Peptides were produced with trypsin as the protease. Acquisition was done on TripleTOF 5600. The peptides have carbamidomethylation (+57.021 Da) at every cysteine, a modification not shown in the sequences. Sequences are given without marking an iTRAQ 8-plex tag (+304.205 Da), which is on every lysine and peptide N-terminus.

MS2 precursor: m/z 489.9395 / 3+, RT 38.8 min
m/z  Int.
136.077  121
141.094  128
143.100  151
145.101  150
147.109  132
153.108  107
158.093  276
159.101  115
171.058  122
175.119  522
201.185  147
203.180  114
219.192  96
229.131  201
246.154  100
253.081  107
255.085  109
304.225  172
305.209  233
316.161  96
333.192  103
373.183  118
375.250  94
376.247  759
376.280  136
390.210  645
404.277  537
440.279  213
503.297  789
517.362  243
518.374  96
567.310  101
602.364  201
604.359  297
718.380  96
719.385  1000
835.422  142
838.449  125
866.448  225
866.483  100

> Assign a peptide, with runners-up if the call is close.
- ALDDFVLGSAR [99%]

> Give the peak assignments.
158.093: y1-17
175.119: y1
229.131: y2-17
246.154: y2
305.209: whole tag
316.161: y3-17
333.192: y3
373.183: y4-17
376.247: b1
390.210: y4
503.297: y5
602.364: y6
604.359: b3
719.385: b4
866.448: b5

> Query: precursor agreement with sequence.
The theoretical value, m/z 489.9418, yields a relative error of -4.7 ppm.

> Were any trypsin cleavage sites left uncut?
Zero.

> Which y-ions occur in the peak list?
y1, y2, y3, y4, y5 and y6.